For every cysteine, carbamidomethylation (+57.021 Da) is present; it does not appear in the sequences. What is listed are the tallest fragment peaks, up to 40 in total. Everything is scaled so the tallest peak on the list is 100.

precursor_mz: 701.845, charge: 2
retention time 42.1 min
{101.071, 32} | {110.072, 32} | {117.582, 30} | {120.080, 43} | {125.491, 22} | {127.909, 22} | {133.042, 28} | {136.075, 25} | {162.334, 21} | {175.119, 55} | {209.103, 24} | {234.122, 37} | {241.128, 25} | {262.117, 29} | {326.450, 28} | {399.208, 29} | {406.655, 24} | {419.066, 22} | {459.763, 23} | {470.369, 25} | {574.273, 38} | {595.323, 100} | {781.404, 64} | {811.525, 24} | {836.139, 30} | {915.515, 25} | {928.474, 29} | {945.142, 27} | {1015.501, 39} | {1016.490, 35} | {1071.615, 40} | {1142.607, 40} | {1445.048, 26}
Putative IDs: {"ASTQSFWPVSHR": "99%"}
Modifications: none
Bond coverage: 6 of 11
Order taken from the database: A1-Q4, P8-V9, S10-H11
Peak assignments:
{101.071, 32} immonium Q | {110.072, 32} immonium H | {117.582, 30} unassigned | {120.080, 43} immonium F | {125.491, 22} unassigned | {127.909, 22} unassigned | {133.042, 28} unassigned | {136.075, 25} unassigned | {162.334, 21} unassigned | {175.119, 55} y1 | {209.103, 24} unassigned | {234.122, 37} unassigned | {241.128, 25} unassigned | {262.117, 29} unassigned | {326.450, 28} unassigned | {399.208, 29} y3 | {406.655, 24} unassigned | {419.066, 22} unassigned | {459.763, 23} unassigned | {470.369, 25} unassigned | {574.273, 38} unassigned | {595.323, 100} y5 | {781.404, 64} y6 | {811.525, 24} unassigned | {836.139, 30} unassigned | {915.515, 25} unassigned | {928.474, 29} y7 | {945.142, 27} unassigned | {1015.501, 39} y8 | {1016.490, 35} unassigned | {1071.615, 40} unassigned | {1142.607, 40} unassigned | {1445.048, 26} unassigned

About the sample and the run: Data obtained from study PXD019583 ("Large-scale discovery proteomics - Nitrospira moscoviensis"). The biological material was derived from Nitrospira moscoviensis. Conditions of this sample: run type: fraction series; strain: M-1; genome: NZ_CP011801.1; material: cells; medium: NOB mineral salts medium with nitrite; setting: membrane bioreactor, steady state; extract: soluble protein fraction, high pH reversed-phase fractionated; fraction: high pH fraction 8. Enzymatic digestion was performed using trypsin. Instrument for these spectra: Q Exactive.